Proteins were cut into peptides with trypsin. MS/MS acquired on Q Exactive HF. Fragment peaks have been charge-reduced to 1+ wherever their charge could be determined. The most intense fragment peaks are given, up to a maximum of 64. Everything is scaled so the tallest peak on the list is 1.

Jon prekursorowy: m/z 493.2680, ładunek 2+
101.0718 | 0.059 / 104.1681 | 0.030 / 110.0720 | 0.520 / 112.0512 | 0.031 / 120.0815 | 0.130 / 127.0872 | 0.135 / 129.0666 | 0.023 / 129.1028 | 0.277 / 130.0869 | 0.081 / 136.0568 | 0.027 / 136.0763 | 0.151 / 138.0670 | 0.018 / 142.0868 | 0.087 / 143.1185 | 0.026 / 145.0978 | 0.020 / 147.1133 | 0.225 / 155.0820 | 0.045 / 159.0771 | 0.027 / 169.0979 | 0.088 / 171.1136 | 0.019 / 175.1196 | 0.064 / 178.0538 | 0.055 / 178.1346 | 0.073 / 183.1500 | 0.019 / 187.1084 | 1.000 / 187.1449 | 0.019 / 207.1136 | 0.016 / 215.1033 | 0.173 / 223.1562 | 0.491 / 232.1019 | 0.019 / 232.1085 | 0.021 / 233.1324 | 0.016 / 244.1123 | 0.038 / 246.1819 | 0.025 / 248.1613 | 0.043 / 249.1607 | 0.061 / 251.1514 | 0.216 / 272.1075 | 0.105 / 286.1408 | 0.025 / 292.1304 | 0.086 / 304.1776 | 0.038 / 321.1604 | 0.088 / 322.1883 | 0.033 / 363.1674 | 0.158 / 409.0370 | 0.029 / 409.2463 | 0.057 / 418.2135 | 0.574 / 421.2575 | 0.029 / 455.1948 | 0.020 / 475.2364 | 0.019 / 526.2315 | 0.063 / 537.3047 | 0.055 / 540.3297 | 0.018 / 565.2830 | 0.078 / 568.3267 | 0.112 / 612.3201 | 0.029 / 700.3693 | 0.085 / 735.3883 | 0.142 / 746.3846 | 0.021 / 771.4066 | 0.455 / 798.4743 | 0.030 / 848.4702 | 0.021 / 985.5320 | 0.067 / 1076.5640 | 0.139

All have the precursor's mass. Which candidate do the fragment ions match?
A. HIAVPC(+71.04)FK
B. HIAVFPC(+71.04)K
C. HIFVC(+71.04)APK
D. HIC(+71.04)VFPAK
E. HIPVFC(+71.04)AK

Answer: B (HIAVFPC(+71.04)K).

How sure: probable
Marked peaks: 110.0720 [H immonium]; 120.0815 [F immonium]; 129.1028 [y1-H2O]; 130.0869 [y1-NH3]; 147.1133 [y1]; 223.1562 [a2]; 251.1514 [b2]; 304.1776 [b3-H2O]; 321.1604 [y2]; 322.1883 [b3]; 418.2135 [y3]; 421.2575 [b4]; 540.3297 [a5]; 565.2830 [y4]; 568.3267 [b5]; 735.3883 [y6]; 848.4702 [y7]; 985.5320 [prec]